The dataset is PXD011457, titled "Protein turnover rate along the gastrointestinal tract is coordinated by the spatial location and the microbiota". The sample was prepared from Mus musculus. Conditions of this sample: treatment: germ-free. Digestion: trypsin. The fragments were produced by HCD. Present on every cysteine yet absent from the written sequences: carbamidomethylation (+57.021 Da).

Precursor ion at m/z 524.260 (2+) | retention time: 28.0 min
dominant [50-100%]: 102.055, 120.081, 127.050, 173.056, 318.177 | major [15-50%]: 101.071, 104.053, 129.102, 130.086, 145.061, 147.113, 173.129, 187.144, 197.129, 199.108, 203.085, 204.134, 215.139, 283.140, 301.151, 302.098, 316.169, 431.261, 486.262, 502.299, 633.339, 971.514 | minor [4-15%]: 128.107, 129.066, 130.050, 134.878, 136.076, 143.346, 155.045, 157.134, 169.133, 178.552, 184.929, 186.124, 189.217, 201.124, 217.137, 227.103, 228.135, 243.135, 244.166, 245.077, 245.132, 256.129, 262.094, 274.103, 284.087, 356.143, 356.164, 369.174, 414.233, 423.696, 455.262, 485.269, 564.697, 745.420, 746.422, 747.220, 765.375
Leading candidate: GDEIMAINGK
Probability: 0.99
Modified residues: none
Formula: C43H74N12O16S
Explained intensity: 65%
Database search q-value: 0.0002
Taxon: Mus musculus
Neutral mass: 1046.505 Da
Order not fixed by the main ion series: G1-D2
Assignments: immonium E = 102.055 | immonium M = 104.053 | y1-H2O = 129.102 | y1-NH3 = 130.086 | a2 = 145.061 | y1 = 147.113 | b2-H2O = 155.045 | b2 = 173.056 | y2-H2O = 186.124 | internal-MA = 203.085 | y2 = 204.134 | internal-EI-CO = 215.139 | internal-IM-CO = 217.137 | internal-IN = 228.135 | internal-EI = 243.135 | internal-DE = 245.077 | internal-IM = 245.132 | a3 = 274.103 | b3-H2O = 284.087 | y3-NH3 = 301.151 | b3 = 302.098 | internal-IMA = 316.169 | y3 = 318.177 | y4-NH3 = 414.233 | y4 = 431.261 | y5-NH3 = 485.269 | y5 = 502.299 | y6 = 633.339 | y7 = 746.422